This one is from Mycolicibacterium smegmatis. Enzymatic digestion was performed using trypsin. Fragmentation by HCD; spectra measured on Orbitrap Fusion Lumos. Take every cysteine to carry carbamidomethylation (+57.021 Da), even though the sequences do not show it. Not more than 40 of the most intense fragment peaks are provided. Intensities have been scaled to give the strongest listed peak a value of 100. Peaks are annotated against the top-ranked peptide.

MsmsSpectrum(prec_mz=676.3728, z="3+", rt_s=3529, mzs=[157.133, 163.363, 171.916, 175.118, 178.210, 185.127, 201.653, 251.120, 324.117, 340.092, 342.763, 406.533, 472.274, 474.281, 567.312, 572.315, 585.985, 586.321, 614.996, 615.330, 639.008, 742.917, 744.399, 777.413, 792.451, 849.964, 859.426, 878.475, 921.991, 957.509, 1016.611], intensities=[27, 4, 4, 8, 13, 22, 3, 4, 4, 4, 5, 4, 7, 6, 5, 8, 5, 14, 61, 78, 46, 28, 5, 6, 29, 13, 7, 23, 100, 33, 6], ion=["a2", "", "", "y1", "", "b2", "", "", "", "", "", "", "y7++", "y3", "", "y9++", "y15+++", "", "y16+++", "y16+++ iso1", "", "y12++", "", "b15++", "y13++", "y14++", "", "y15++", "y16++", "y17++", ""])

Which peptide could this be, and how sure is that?
LASGDVNKVAEVVRDLWR 99%